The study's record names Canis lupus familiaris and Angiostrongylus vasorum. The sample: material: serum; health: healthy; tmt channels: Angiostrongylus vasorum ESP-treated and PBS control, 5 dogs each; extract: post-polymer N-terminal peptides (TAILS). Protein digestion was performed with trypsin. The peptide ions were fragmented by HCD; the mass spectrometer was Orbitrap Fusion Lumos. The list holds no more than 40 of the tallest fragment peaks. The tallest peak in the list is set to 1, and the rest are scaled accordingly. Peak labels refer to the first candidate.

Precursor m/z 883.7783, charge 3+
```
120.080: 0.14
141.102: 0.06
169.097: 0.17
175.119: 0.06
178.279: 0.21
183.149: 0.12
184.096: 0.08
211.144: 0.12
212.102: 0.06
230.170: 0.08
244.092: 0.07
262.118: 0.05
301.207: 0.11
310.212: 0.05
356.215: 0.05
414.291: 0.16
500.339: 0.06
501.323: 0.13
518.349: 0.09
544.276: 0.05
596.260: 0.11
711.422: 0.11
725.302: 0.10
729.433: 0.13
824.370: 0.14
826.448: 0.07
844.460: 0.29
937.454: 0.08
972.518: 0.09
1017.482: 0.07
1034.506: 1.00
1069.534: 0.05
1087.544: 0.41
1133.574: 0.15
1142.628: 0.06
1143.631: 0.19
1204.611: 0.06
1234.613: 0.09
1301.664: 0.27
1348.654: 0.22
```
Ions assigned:
175.119 → y1 +R
596.260 → y4 +NFC[Carbamidomethyl]
725.302 → y5 +E
824.370 → y6 +V
937.454 → y7 +L
1034.506 → y8 +P
1133.574 → y9 +V
1204.611 → y10 +A
1301.664 → y11 +P
301.207 → b1 +[TMT6plex]-A
414.291 → b2 +L
501.323 → b3 +S
729.433 → b4 +K[Succinyl]
844.460 → b5 +D
972.518 → b6 +Q
1087.544 → b7 +D
544.276 → b7(2+)
1234.613 → b8 +F
1348.654 → b9 +N
1017.482 → y8-NH3
711.422 → b4-H2O
356.215 → b4-H2O(2+)
826.448 → b5-H2O
1069.534 → b7-H2O
141.102 → internal PA-CO
169.097 → internal PA
183.149 → internal PL-CO
211.144 → internal PL
212.102 → internal NP
244.092 → internal DQ
262.118 → internal FN
310.212 → internal VPL
120.080 → F immonium
230.170 → cleaved tag
Interpretation: [TMT6plex]-ALSK[Succinyl]DQDFNPAVPLVENFC[Carbamidomethyl]R (confidence 90%)
Formula: C114[13C]4H182N29[15N]O37S
Bond coverage: 17 of 19
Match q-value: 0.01